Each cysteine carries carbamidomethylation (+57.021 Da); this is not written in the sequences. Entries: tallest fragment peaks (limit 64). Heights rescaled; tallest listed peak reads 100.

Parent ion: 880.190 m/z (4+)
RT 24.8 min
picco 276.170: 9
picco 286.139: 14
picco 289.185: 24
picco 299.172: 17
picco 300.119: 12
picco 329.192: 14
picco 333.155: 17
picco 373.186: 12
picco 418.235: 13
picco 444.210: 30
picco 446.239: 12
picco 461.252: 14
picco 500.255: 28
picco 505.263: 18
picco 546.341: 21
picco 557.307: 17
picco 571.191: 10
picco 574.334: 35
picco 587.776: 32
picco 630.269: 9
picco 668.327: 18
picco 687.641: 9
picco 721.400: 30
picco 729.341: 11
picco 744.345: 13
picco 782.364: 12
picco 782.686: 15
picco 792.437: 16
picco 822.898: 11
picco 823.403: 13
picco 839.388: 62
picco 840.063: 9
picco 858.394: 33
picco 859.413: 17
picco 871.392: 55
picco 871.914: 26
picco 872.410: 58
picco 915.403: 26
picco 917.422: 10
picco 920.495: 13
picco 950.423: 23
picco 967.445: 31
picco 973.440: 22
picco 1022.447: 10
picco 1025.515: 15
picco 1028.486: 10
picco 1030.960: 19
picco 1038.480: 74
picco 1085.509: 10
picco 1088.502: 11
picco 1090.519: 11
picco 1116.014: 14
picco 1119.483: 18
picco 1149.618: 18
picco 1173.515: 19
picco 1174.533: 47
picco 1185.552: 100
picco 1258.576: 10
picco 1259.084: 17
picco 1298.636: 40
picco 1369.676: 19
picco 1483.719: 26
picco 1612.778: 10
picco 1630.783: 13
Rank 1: M(+15.99)AVRNNLAGAEELFARKFNALFAQGNYSEAAK
Estimated confidence: high
Molecular formula: C155H241N45O47S
Theoretical neutral mass: 3516.7572 Da
Backbone bonds with an ion: 13 of 31
Protein match: Clathrin heavy chain 1 (CLTC, Q00610)
Location: 351-382
Taxon: Homo sapiens
Measured neutral mass: 3516.731 Da
Fragment ions: 286.139 b5-17(2+); 289.185 y3; 299.172 internal-NLA; 333.155 internal-FNA; 418.235 y4; 446.239 internal-FNAL; 461.252 internal-KFNA; 505.263 y5; 668.327 y6; 782.364 y7; 839.388 y8; 950.423 y9-17; 967.445 y9; 1038.480 y10; 1185.552 y11; 1298.636 y12; 1369.676 y13; 1483.719 y14; 1612.778 y15-18; 1630.783 y15

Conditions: Species: Homo sapiens. The protease used was trypsin. The method of fragmentation was HCD.